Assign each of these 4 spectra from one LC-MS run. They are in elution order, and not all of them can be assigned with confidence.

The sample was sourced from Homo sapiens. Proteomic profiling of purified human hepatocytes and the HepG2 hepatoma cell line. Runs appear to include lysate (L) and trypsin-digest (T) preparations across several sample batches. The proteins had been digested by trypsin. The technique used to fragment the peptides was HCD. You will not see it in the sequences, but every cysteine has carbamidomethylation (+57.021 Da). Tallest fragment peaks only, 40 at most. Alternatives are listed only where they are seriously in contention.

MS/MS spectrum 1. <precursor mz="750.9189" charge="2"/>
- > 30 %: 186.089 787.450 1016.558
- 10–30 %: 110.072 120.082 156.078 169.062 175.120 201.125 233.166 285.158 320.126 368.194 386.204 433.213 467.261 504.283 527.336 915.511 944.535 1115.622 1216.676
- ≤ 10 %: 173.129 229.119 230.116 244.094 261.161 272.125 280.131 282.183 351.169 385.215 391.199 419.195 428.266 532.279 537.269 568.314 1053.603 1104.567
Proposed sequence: GQVTVTQPYPLAAR
Confidence: very high
Not ruled out: none close
Theoretical neutral mass: 1499.8096 Da
Bonds covered: 8 of 13
Order not fixed by the main ion series: G1-Q2, P8-Y9, P10-A13
Fragment assignments: 169.062 [b2-17] | 173.129 [internal VT-28] | 175.120 [y1] | 186.089 [b2] | 201.125 [internal VT] | 230.116 [internal TQ] | 282.183 [internal PLA] | 285.158 [b3] | 368.194 [b4-18] | 386.204 [b4] | 467.261 [b5-18] | 527.336 [y5] | 568.314 [b6-18] | 787.450 [y7] | 915.511 [y8] | 1016.558 [y9] | 1115.622 [y10] | 1216.676 [y11]

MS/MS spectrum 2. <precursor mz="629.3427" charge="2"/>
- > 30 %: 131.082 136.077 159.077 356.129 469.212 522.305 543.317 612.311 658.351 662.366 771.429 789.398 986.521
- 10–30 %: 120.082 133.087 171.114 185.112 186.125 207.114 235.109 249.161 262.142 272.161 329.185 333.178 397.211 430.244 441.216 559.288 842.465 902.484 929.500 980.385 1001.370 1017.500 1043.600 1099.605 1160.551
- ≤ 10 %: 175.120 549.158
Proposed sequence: SALGSALDPLADK
Confidence: very high
Not ruled out: none close
Theoretical neutral mass: 1256.6612 Da
Bonds covered: 9 of 12
Order not fixed by the main ion series: S1-A2, P9-L10, D12-K13
Fragment assignments: 131.082 [a2] | 159.077 [b2] | 171.114 [internal LG] | 262.142 [y2] | 272.161 [b3] | 329.185 [b4] | 333.178 [y3] | 397.211 [internal ALDP] | 543.317 [y5] | 658.351 [y6] | 771.429 [y7] | 842.465 [y8] | 929.500 [y9] | 986.521 [y10] | 1099.605 [y11]

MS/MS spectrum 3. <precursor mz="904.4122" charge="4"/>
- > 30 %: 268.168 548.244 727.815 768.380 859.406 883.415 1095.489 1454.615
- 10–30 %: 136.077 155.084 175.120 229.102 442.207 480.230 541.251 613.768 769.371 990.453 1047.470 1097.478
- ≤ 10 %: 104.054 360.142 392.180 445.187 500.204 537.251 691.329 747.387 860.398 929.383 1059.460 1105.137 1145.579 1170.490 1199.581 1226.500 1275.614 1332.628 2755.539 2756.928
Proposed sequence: ATIPGPPMGPGPAMGPEGAANMGTPMMPDN(+0.98)GAVHNDR
Confidence: high
Not ruled out: none close
Theoretical neutral mass: 3613.5881 Da
Bonds covered: 10 of 36
Order not fixed by the main ion series: A1-M14, P16-A20, N21-T24, P25-M26, P28-D29, G31-V33, H34-D36
Fragment assignments: 104.054 [imm. M] | 155.084 [b2-18] | 175.120 [y1] | 229.102 [internal PM] | 268.168 [b3-18] | 360.142 [internal PMM] | 442.207 [y8^2] | 480.230 [internal PGPPM] | 537.251 [internal PGPPMG] | 541.251 [y4] | 548.244 [y10^2] | 613.768 [y11^2] | 727.815 [y13^2] | 747.387 [b8-18] | 768.380 [y7] | 883.415 [y8] | 929.383 [y17^2] | 1095.489 [y10] | 1170.490 [y23^2] | 1226.500 [y11] | 1275.614 [b14] | 1332.628 [b15] | 1454.615 [y13]

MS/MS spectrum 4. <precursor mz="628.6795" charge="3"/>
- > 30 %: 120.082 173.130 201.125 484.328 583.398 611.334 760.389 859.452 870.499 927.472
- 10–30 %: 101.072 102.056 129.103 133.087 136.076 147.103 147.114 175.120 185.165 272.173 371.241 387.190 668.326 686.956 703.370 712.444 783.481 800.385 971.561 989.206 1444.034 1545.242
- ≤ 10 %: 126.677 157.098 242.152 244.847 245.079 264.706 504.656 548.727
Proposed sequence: TVNELQN(+0.98)LTSAEVIVPR
Confidence: very low
Not ruled out: TVNELQ(+0.98)NLTSAEVIVPR (very low); TVN(+0.98)ELQNLTSAEVIVPR (very low)
Positional isomers that this scan does not fully resolve.
Fragment assignments, assuming the first: 101.072 [imm. Q] | 102.056 [imm. E] | 173.130 [a2] | 175.120 [y1] | 201.125 [b2] | 242.152 [internal LQ] | 272.173 [y2] | 371.241 [y3] | 387.190 [internal SAEV] | 484.328 [y4] | 583.398 [y5] | 668.326 [b6-17] | 712.444 [y6] | 783.481 [y7] | 800.385 [b7] | 971.561 [y9]